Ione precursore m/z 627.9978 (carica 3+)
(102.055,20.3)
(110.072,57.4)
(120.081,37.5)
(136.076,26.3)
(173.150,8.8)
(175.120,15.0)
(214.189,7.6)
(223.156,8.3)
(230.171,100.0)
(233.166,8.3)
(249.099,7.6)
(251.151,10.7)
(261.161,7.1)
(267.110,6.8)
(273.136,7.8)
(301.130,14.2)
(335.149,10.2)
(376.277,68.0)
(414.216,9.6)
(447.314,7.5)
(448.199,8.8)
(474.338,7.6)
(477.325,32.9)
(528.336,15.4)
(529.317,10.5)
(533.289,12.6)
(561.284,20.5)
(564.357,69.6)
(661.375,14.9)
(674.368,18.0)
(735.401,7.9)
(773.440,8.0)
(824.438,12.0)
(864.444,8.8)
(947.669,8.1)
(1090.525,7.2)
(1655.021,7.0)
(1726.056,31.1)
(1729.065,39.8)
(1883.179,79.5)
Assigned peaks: y1 +K(+229.16) at 376.277 | y2 +T at 477.325 | y3 +S at 564.357 | b2 +LF at 261.161 | b4 +YH at 561.284 | b5 +I at 674.368 | b6 +V at 773.440 | b9 +DSD at 1090.525 | a2 at 233.166 | a4 at 533.289 | int. HI-CO at 223.156 | int. HI at 251.151 | int. YH-CO at 273.136 | int. YH at 301.130 | int. YHI at 414.216 | int. FYH at 448.199 | imm. E at 102.055 | imm. H at 110.072 | imm. F at 120.081 | imm. Y at 136.076 | whole tag at 230.171
Top hit: LFYHIVDSDEVSTK(+229.16) (very high)
PTMs: a TMT 6/10/11-plex tag on K14
Chemical formula: C83[13C]4H133N18[15N]O27
Precursor error: -0.4 ppm
Backbone bonds with an ion: 8 of 13
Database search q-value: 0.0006
Protein: Structural maintenance of chromosomes protein 3 (SMC3, Q9UQE7)
Species: Homo sapiens
Order not shown by the fragments: L1-F2, Y3-H4, D7-D9, E10-V11

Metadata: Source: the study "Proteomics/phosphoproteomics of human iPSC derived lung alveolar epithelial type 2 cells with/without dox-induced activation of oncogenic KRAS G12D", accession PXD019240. Sampled organism(s): Homo sapiens. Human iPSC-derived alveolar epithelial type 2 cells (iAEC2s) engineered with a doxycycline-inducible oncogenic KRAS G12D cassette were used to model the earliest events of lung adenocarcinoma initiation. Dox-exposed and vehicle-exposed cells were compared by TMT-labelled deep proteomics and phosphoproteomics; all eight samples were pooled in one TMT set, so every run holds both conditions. Sample conditions: strain: iPSC line with NKX2-1 GFP and SFTPC tdTomato reporters; material: iPSC-derived alveolar epithelial type 2 cells; genotype: doxycycline-inducible KRAS G12D in AAVS1; extract: whole proteome; tmt mix: doxycycline vs vehicle. The peptides come from proteins digested with trypsin. For these measurements the instrument was Q Exactive HF-X. Fragment peaks have been charge-reduced to 1+ wherever their charge could be determined.